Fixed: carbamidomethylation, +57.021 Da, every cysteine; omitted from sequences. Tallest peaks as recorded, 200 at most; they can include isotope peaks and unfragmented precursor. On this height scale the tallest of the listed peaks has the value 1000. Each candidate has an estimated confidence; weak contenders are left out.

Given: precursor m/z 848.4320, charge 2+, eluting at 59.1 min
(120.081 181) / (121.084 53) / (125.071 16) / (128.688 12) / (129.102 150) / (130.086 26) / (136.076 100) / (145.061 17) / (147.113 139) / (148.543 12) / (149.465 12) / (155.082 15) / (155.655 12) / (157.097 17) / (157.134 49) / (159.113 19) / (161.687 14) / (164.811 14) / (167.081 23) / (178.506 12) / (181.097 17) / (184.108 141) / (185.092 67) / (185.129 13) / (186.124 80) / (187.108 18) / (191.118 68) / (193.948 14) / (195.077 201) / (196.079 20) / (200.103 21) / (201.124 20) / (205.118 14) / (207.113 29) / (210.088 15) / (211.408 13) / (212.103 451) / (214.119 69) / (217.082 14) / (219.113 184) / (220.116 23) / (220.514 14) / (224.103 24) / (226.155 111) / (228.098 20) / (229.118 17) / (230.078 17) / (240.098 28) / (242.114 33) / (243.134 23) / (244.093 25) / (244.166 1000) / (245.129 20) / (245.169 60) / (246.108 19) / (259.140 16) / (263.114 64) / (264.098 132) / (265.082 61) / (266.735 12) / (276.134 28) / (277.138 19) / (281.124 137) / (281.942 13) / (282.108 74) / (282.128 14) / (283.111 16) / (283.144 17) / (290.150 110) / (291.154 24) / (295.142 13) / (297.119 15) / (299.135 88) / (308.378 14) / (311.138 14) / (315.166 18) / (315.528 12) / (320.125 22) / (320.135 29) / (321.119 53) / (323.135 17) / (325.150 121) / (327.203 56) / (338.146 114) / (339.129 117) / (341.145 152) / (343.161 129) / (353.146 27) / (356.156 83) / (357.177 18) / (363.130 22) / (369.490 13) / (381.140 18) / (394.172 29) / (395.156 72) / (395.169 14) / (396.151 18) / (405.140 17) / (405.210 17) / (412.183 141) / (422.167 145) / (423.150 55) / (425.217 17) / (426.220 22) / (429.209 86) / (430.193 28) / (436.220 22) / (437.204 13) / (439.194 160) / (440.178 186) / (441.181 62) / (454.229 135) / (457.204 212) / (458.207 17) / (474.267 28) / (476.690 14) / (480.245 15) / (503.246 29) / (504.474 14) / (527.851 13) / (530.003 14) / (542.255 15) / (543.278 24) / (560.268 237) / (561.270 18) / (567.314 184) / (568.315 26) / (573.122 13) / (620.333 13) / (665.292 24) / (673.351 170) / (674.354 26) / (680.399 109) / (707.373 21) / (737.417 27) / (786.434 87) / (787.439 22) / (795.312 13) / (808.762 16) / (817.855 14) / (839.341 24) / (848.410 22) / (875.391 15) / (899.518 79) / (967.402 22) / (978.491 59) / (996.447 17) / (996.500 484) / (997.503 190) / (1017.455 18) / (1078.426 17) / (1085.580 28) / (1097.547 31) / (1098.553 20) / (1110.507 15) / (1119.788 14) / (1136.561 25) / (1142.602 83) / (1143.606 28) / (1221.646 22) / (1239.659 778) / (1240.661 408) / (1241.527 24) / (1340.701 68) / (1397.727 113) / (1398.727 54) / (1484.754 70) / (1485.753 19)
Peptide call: NPSGTPGGELILGGSDPK
Assignment confidence: 0.99
Chemical formula: C72H118N20O27; Calculated monoisotopic mass: 1694.8475 Da; Error: +1.1 ppm; Explained intensity: 63%; Neutral mass: 1694.849 Da; Residues whose order the peaks leave open: N1-P2, G8-E9, G14-D16
Peaks accounted for: 129.102 -> y1-H2O+, 130.086 -> y1-NH3+, 145.061 -> int. SG, 147.113 -> y1+, 155.082 -> int. PG, 157.097 -> int. PS-CO, 167.081 -> int. PS-H2O, 184.108 -> a2+, 185.092 -> int. PS, 195.077 -> b2-NH3+, 196.079 -> b2-NH3+ isotope, 212.103 -> b2+, 224.103 -> int. PSG-H2O, 226.155 -> y2-H2O+, 228.098 -> int. SGT-H2O, 242.114 -> int. PSG, 243.134 -> int. EL, 244.093 -> int. GGE, 244.166 -> y2+, 245.169 -> y2+ isotope, 246.108 -> int. SGT, 281.124 -> b3-H2O+, 282.108 -> b3-NH3+, 282.128 -> b3-H2O+ isotope, 283.111 -> b3-NH3+ isotope, 299.135 -> b3+, 315.166 -> int. LGGS, 338.146 -> b4-H2O+, 339.129 -> b4-NH3+, 341.145 -> int. PGGE, 343.161 -> int. PSGT, 356.156 -> b4+, 357.177 -> int. GGEL, 429.209 -> a5+, 439.194 -> b5-H2O+, 440.178 -> b5-NH3+, 441.181 -> b5-NH3+ isotope, 454.229 -> int. PGGEL, 457.204 -> b5+, 458.207 -> b5+ isotope, 503.246 -> y5+, 542.255 -> y6-H2O+, 560.268 -> y6+, 561.270 -> y6+ isotope, 567.314 -> int. PGGELI, 568.315 -> int. PGGELI isotope, 620.333 -> y13++, 673.351 -> y7+, 674.354 -> y7+ isotope, 786.434 -> y8+, 787.439 -> y8+ isotope, 899.518 -> y9+, 1085.580 -> y11+, 1142.602 -> y12+, 1143.606 -> y12+ isotope, 1221.646 -> y13-H2O+, 1239.659 -> y13+, 1240.661 -> y13+ isotope, 1340.701 -> y14+, 1397.727 -> y15+, 1398.727 -> y15+ isotope, 1484.754 -> y16+, 1485.753 -> y16+ isotope

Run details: Peptides were generated by digestion with trypsin. MS used: Q Exactive.